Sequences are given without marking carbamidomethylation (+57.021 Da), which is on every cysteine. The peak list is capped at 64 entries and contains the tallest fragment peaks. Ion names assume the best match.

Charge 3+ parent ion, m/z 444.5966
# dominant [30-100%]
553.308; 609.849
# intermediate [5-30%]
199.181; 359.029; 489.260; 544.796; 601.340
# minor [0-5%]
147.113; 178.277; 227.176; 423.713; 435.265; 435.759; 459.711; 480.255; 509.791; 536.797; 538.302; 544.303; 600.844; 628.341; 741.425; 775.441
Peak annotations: 147.113 y1, 199.181 a2, 227.176 b2, 509.791 y9^2+, 536.797 b10^2+, 544.303 y10-H2O^2+, 544.796 y10-NH3^2+, 553.308 y10^2+, 600.844 y11-H2O^2+, 601.340 y11-NH3^2+, 609.849 y11^2+, 775.441 y7
Best match: LLSSRSASNRLK
Probability correct: 99%
Next best: none in contention
Modifications: none | Chemical formula: C55H102N20O18 | Monoisotopic mass: 1330.7681 Da | Precursor mass error: -0.1 ppm | Intensity explained: 86% | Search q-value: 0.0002 | Precursor neutral mass: 1330.768 Da

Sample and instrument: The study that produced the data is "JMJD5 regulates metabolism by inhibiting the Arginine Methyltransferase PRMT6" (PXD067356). Species listed for the study: Homo sapiens and Mus musculus. Sample conditions: genotype: JMJD5 catalytically dead mutant. The digestion used trypsin. Spectra were recorded on Orbitrap Fusion Lumos using HCD fragmentation.